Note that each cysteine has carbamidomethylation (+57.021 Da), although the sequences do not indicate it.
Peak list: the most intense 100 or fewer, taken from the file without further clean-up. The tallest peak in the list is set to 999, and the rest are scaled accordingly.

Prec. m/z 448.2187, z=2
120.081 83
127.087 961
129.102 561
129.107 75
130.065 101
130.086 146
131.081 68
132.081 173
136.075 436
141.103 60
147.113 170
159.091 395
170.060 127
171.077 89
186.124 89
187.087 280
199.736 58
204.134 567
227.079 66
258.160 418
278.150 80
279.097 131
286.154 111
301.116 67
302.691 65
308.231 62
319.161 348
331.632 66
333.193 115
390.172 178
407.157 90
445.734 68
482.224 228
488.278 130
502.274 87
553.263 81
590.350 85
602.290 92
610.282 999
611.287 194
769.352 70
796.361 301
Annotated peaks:
147.113: y1
204.134: y2
319.161: y3
482.224: y4
553.263: y5
610.282: y6
796.361: y7
286.154: b2
129.102: y1-H2O
130.086: y1-NH3
186.124: y2-H2O
390.172: y7-NH3++
258.160: a2
279.097: internal YD
407.157: internal GAYD
136.075: Y immonium
159.091: W immonium
611.287: y6 isotope
ID: VWGAYDGK
How sure: almost certain, 99%
Modifications: none
Molecular formula: C42H58N10O12
Monoisotopic mass: 894.4236 Da
Mass error: -0.8 ppm
Explained intensity: 64%
Backbone bonds with an ion: 7 of 7
Species: Trichoplusia ni
Precursor neutral mass: 894.423 Da

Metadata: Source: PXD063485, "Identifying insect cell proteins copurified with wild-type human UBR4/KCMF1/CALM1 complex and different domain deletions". Organism of origin: Trichoplusia ni. Experimental condition: strain: High Five cells; material: purified recombinant human UBR4/KCMF1/CALM1 complex with copurified insect proteins; extract: HisTrap affinity and size-exclusion purification. The protein sample was treated with trypsin for digestion. The instrument was Orbitrap Exploris 480, and the fragmentation method was HCD.